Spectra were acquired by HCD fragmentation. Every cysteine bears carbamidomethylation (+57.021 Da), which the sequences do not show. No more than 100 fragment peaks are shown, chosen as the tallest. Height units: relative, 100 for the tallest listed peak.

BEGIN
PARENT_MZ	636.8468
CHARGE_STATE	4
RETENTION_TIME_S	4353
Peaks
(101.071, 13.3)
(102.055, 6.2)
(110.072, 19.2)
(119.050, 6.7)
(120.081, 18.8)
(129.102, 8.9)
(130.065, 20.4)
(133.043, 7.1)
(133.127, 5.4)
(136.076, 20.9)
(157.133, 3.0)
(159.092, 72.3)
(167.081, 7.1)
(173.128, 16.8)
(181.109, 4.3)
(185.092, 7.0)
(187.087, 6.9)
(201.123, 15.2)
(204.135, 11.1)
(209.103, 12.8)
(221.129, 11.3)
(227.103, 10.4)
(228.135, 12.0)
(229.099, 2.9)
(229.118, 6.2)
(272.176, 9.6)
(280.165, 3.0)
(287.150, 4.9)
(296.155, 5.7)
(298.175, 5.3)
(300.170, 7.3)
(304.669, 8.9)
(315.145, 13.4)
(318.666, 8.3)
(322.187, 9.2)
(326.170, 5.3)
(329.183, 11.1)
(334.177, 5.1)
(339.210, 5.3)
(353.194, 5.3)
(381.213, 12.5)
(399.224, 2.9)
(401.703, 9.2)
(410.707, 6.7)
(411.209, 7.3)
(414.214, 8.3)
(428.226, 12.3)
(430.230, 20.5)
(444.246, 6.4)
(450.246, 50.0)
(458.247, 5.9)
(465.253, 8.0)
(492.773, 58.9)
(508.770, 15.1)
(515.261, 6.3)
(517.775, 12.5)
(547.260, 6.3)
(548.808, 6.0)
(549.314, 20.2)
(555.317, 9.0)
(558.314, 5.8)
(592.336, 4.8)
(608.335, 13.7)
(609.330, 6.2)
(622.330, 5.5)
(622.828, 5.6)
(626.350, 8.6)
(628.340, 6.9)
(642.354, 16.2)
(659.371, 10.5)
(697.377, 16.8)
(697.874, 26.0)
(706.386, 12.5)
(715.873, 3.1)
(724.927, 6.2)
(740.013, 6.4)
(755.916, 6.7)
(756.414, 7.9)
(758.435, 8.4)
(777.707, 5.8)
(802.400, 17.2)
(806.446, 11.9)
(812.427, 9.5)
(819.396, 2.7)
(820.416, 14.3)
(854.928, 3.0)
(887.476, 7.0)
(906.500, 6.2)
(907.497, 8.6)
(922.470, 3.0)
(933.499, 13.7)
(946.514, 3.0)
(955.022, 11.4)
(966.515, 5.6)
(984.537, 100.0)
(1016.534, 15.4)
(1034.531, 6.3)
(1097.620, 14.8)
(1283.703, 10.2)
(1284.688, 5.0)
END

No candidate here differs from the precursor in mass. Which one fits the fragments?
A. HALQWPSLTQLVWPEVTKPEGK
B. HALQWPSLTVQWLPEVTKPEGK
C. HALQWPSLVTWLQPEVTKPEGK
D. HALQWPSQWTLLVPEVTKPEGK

HALQWPSLTVQWLPEVTKPEGK, labeled B.

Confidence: 99%
Annotated peaks:
| m/z | ion |
|---|---|
| 204.14 | y2 |
| 430.23 | y4 |
| 659.37 | y6 |
| 758.44 | y7 |
| 887.48 | y8 |
| 444.25 | y8++ |
| 984.54 | y9 |
| 492.77 | y9++ |
| 1097.62 | y10 |
| 549.31 | y10++ |
| 1283.70 | y11 |
| 642.35 | y11++ |
| 706.39 | y12++ |
| 755.92 | y13++ |
| 806.45 | y14++ |
| 906.50 | y16++ |
| 955.02 | y17++ |
| 209.10 | b2 |
| 322.19 | b3 |
| 450.25 | b4 |
| 318.67 | b5++ |
| 820.42 | b7 |
| 410.71 | b7++ |
| 933.50 | b8 |
| 1034.53 | b9 |
| 517.78 | b9++ |
| 129.10 | y1-H2O |
| 966.52 | y9-H2O |
| 697.38 | y12-H2O++ |
| 697.87 | y12-NH3++ |
| 946.51 | y17-NH3++ |
| 802.40 | b7-H2O |
| 401.70 | b7-H2O++ |
| 458.25 | b8-H2O++ |
| 1016.53 | b9-H2O |
| 508.77 | b9-H2O++ |
| 622.33 | b11-H2O++ |
| 622.83 | b11-NH3++ |
| 715.87 | b12-NH3++ |
| 181.11 | a2 |
| 167.08 | int PS-H2O |
| 173.13 | int SL-CO |
| 185.09 | int PS |
| 201.12 | int SL |
| 227.10 | int PE |
| 228.14 | int VQ |
| 229.12 | int EV |
| 272.18 | int WL-CO |
| 280.17 | int PSL-H2O |
| 287.15 | int QW-CO |
| 298.18 | int PSL |
| 300.17 | int WL |
| 315.15 | int QW |
| 326.17 | int PEV |
| 329.18 | int TVQ |
| 399.22 | int PSLT |
| 414.21 | int VQW |
| 428.23 | int LQW |
| 515.26 | int TVQW |
| 555.32 | int PEVTK |
| 626.35 | int PSLTVQ |
| 101.07 | Imm-Q |
| 102.06 | Imm-E |
| 110.07 | Imm-H |
| 159.09 | Imm-W |
| 756.41 | y13++ isotope |